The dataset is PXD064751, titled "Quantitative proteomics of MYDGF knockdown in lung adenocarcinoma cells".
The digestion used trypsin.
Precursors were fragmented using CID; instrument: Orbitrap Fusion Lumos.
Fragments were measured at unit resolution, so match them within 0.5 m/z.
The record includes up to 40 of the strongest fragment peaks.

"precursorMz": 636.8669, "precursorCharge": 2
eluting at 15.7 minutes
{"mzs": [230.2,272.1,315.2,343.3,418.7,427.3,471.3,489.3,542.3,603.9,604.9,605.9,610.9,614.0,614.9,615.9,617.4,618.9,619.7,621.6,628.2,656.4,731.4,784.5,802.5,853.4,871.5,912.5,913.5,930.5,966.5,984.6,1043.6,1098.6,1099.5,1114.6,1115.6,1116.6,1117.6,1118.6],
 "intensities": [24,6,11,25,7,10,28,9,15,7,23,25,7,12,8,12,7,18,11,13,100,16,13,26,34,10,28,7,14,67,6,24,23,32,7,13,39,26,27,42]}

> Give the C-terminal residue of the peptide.
Arginine (R).

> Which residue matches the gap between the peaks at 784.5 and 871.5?
A difference of 87.0 is observed; it matches serine (S), residue mass 87.0.

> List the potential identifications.
#1 [TMT6plex]-LQANQSLNR (high, 99%)

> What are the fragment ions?
628.2  precursor-18(2+)
930.5  y_8
802.5  y_7
1098.6  b_8
471.3  b_2
871.5  b_6
784.5  b_5
343.3  b_1
984.6  b_7
656.4  b_4
542.3  b_3
913.5  y_8-17
731.4  y_6
315.2  a_1
853.4  b_6-18
489.3  y_4
617.4  y_5
1099.5  b_8 iso1
912.5  y_8-18
272.1  y_2-17
966.5  b_7-18

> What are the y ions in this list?
y4, y5, y6, y7 and y8.

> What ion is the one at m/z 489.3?
Peak m/z 489.3 -> y_4: the last 4 residues (SLNR), charge 1+.